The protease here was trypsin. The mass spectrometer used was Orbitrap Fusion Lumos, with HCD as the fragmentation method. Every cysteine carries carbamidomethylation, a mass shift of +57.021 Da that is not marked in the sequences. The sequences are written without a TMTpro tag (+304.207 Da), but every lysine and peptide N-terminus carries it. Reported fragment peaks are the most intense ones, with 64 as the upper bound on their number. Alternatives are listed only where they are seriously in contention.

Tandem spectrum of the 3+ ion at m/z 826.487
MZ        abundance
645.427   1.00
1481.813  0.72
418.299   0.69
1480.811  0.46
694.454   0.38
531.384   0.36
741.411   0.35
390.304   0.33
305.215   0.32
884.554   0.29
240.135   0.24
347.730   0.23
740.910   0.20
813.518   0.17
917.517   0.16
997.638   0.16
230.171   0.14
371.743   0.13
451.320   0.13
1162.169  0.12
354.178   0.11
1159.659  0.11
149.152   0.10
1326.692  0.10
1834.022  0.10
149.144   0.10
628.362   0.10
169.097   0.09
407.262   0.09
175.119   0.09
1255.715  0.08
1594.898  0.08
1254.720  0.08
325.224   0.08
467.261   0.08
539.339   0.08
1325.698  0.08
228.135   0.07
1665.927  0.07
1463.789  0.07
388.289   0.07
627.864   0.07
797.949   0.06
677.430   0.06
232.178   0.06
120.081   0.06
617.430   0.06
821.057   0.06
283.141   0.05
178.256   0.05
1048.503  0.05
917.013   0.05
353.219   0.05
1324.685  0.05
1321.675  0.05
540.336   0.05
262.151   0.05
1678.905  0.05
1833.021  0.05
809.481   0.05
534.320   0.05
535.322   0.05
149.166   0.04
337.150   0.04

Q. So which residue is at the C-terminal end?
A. K = lysine.

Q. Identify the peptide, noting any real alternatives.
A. ILNPAAIPEGQFIDSRK
Reliability: very strong
Also possible: nothing close

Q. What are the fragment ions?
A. 120.081 -> imm F; 169.097 -> internal PA; 228.135 -> internal LN; 240.135 -> internal PAA; 283.141 -> internal NPA; 305.215 -> cleaved tag; 347.730 -> y3²⁺; 353.219 -> internal PAAI; 354.178 -> internal NPAA; 390.304 -> a1; 418.299 -> b1; 451.320 -> y1; 531.384 -> b2; 535.322 -> y6²⁺; 617.430 -> a3; 627.864 -> y8²⁺; 628.362 -> y8²⁺ M+1; 645.427 -> b3; 677.430 -> y3-NH3; 694.454 -> y3; 740.910 -> y10²⁺; 809.481 -> y4; 813.518 -> b5; 884.554 -> b6; 917.013 -> y14²⁺; 997.638 -> b7; 1254.720 -> y8; 1255.715 -> y8 M+1; 1463.789 -> y10-NH3; 1480.811 -> y10; 1481.813 -> y10 M+1; 1833.021 -> y14; 1834.022 -> y14 M+1